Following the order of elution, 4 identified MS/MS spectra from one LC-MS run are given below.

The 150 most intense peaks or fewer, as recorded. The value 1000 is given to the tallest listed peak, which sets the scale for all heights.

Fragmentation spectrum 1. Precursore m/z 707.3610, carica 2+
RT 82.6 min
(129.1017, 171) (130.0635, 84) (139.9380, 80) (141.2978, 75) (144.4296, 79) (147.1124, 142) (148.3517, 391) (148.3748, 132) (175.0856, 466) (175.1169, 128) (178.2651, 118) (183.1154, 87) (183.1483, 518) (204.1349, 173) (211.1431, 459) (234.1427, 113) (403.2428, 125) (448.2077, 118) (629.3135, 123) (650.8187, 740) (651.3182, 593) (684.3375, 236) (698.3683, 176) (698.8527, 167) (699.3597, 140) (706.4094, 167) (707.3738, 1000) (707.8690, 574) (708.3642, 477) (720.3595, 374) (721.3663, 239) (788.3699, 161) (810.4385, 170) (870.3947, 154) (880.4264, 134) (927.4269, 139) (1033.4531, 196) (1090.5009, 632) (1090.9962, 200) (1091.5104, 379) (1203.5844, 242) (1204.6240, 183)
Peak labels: y1 +K (147.1124); y2 +G (204.1349); y4 +ED (448.2077); y6 +HV (684.3375); y7 +W (870.3947); y8 +Y (1033.4531); y9 +G (1090.5009); y10 +I (1203.5844); y11^2 +P (650.8187); b2 +IP (211.1431); y1-H2O (129.1017); a2 (183.1483); p-H2O^2 (698.3683); p-NH3^2 (698.8527); y11^2 iso1 (651.3182); p-NH3^2 iso1 (699.3597); y9 iso1 (1091.5104)
Possible sequences:
1. IPIGYWHVEDGK (confidence 99%)
Cleavages seen: 9 of 11
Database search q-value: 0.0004
Order not shown by the fragments: H7-V8, E9-D10

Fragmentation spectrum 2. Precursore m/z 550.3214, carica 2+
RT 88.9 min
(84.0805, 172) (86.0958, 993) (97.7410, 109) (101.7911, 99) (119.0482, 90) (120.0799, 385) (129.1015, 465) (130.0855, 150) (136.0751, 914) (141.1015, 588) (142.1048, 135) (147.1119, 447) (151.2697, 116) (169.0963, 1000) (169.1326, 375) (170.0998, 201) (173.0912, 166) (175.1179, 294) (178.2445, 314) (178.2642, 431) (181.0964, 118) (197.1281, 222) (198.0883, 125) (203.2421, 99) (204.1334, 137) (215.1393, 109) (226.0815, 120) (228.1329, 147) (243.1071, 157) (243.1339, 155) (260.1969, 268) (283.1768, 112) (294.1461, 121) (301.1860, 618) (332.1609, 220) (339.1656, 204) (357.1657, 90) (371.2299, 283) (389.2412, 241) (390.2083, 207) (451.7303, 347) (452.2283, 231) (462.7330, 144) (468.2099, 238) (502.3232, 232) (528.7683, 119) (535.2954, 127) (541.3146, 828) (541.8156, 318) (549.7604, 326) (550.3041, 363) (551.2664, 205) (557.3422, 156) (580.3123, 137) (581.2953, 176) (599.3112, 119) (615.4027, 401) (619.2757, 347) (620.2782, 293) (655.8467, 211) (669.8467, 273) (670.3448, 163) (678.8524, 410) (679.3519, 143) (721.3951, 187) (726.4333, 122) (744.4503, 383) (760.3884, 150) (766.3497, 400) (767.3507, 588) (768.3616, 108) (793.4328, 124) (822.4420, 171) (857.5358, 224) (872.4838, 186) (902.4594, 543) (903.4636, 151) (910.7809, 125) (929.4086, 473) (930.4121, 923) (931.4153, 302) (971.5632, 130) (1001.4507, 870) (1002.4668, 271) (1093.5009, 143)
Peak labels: y1 +K (147.1119); y2 +L (260.1969); y3 +E (389.2412); y4 +I (502.3232); y5 +L (615.4027); y6 +E (744.4503); y7 +L (857.5358); y8 +N (971.5632); b2 +QN (243.1071); y1-H2O (129.1015); y1-NH3 (130.0855); y3-H2O (371.2299); y6-H2O (726.4333); b2-NH3 (226.0815); b3-NH3 (339.1656); b4-NH3 (468.2099); b5-H2O (580.3123); b5-NH3 (581.2953); b7-H2O (822.4420); p-H2O^2 (541.3146); imm(K-NH3) (84.0805); imm(L/I) (86.0958); p-H2O^2 iso1 (541.8156)
Possible sequences:
1. QNLELIELK (confidence 99%)
Cleavages seen: 8 of 8
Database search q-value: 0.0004
Order not shown by the fragments: none

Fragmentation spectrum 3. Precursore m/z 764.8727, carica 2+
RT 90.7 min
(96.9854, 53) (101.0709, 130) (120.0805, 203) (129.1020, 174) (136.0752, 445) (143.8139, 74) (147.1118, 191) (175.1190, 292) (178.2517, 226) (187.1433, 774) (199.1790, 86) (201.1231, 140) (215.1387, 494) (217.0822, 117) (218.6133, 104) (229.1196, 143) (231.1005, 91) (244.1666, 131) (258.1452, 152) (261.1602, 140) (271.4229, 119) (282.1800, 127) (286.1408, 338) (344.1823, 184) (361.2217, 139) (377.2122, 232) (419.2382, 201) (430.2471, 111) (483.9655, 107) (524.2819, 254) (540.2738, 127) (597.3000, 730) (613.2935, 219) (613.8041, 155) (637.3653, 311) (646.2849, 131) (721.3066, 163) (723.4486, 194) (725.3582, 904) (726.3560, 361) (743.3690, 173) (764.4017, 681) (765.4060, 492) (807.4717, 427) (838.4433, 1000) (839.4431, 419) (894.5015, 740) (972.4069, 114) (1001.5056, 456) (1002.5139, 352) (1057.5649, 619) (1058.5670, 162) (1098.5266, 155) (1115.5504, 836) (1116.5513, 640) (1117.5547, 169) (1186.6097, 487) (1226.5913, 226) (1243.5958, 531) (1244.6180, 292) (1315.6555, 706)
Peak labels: y1 +R (175.1190); y3 +TT (377.2122); y4 +Y (540.2738); y5 +G (597.3000); y6 +Q (725.3582); y7 +L (838.4433); y8 +Y (1001.5056); y9 +N (1115.5504); y10 +Q (1243.5958); b3 +DGI (286.1408); y9-NH3 (1098.5266); y10-NH3 (1226.5913); a3 (258.1452); imm(Q) (101.0709); imm(Y) (136.0752); y6 iso1 (726.3560); y7 iso1 (839.4431); y8 iso1 (1002.5139); y9 iso1 (1116.5513); y9 iso2 (1117.5547)
Possible sequences:
1. DGIQNYLQGYTTR (confidence 99%)
Cleavages seen: 9 of 12
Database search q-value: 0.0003
Order not shown by the fragments: D1-I3
Likely interfering peptide: TLEEYSGIIYVSR (2+, m/z 765.40): b2 (215.1387); b3 (344.1823); y3 (361.2217); y4 (524.2819); y5 (637.3653); y7 (807.4717); y8 (894.5015); y9 (1057.5649); y10 (1186.6097); y11 (1315.6555)

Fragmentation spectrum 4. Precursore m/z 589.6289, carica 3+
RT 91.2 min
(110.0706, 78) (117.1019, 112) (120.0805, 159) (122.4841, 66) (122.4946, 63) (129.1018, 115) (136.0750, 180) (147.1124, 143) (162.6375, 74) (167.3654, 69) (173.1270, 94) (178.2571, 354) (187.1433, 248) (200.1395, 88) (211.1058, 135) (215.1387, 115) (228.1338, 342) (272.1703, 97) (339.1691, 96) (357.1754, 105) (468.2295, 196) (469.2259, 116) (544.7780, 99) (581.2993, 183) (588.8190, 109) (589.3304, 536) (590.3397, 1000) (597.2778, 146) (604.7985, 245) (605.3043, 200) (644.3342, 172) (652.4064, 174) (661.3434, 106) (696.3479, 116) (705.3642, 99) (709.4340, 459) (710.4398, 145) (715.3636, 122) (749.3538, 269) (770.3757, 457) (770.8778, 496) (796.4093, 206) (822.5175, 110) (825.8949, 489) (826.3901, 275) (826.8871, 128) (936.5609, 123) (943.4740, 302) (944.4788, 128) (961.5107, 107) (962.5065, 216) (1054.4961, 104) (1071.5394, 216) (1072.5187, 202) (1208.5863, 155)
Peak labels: y1 +K (147.1124); y3 +C[+71.0371]F (468.2295); y6 +TNI (796.4093); y7 +F (943.4740); y8 +Q (1071.5394); y9 +H (1208.5863); y9^2 (604.7985); y10^2 +I (661.3434); y12^2 +MS (770.3757); b2 +VQ (228.1338); b6 (696.3479); b9 +QFT (1072.5187); y1-H2O (129.1018); y13-NH3^2 (825.8949); b2-NH3 (211.1058); b9-H2O (1054.4961); a2 (200.1395); int. MSIH (469.2259); imm(H) (110.0706); imm(F) (120.0805); y9^2 iso1 (605.3043); y12^2 iso1 (770.8778); y13-NH3^2 iso1 (826.3901); y13-NH3^2 iso2 (826.8871); y7 iso1 (944.4788)
Possible sequences:
1. VQMSIHQFTNIC[+71.0371]FK (confidence 90%)
Likely interfering peptide: EINLGPGILPR (2+, m/z 589.85): y2 (272.1703); b3 (357.1754); y7 (709.4340); y8 (822.5175); y9 (936.5609)

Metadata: Recorded for this sample: organism: Saccharomyces cerevisiae. Digestion protease: trypsin. Precursors were fragmented using HCD.